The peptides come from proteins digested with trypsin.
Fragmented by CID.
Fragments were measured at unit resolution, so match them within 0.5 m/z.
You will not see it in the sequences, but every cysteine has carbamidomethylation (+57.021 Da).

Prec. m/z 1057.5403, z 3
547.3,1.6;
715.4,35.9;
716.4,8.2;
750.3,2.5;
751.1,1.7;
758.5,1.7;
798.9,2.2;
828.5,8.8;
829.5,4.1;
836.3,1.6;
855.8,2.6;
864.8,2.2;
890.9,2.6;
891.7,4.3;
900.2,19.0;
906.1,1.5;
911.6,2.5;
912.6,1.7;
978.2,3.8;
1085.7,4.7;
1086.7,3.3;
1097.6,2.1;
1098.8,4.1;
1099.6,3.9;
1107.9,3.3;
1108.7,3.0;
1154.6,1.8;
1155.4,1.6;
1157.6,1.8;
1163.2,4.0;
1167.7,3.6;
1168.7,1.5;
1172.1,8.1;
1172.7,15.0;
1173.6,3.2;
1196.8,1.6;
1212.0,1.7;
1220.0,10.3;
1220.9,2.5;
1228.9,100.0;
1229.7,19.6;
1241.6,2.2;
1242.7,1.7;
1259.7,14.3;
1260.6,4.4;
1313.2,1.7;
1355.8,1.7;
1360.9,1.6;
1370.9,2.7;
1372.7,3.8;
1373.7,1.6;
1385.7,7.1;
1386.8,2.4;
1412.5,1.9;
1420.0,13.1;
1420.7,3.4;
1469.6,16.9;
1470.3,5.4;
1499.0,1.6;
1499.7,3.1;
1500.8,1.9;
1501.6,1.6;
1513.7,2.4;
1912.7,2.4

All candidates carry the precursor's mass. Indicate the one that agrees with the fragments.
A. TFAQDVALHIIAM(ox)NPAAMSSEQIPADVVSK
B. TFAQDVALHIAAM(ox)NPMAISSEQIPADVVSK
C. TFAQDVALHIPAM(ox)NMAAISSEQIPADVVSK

B - TFAQDVALHIAAM(ox)NPMAISSEQIPADVVSK.

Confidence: 0.99
Assigned peaks: 1228.9: b23++; 715.4: y7+; 900.2: b17++; 1469.6: b28++; 1172.7: y11+; 1259.7: y12+; 1420.0: b27++; 1220.0: y23++ or b23-H2O++; 828.5: y8+; 716.4: y7+ iso1; 1172.1: b22++; 1385.7: b13+; 1085.7: y10+; 1260.6: y12+ iso1; 1372.7: y13+; 1167.7: b11+; 1086.7: y10+ iso1; 1173.6: y11+ iso1; 1499.7: b14+; 890.9: b17-H2O++; 1386.8: b13+ iso1; 798.9: b15++; 1241.6: y12-H2O+; 1500.8: b14+ iso1; 1242.7: y12-H2O+ iso1; 1373.7: y13+ iso1; 547.3: y5+; 1168.7: b11+ iso1